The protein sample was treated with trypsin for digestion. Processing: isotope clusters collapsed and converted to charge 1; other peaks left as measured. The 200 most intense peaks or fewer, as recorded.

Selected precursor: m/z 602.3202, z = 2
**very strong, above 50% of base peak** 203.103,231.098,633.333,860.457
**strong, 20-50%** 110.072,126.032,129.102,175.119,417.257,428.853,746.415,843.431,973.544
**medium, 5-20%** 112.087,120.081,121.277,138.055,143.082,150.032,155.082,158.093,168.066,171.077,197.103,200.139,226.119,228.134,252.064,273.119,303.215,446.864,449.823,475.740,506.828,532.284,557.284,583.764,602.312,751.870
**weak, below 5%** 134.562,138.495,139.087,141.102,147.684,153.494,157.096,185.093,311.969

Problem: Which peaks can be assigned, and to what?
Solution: y1 (175.119); y2 (303.215); y3 (417.257); y4 (532.284); y5 (633.333); y6 (746.415); y7 (860.457); y8 (973.544); b2 (231.098); y1-NH3 (158.093); y7-NH3 (843.431); a2 (203.103); parent^2 (602.312); internal-IN-CO (200.139); internal-IN (228.134); immonium R-NH3 (112.087)

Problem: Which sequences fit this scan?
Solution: TEINITDNKR, near certain

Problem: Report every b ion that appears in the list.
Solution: b2.

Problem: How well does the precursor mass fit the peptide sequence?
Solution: From the calculated m/z, 602.3200, an error of +0.3 ppm follows.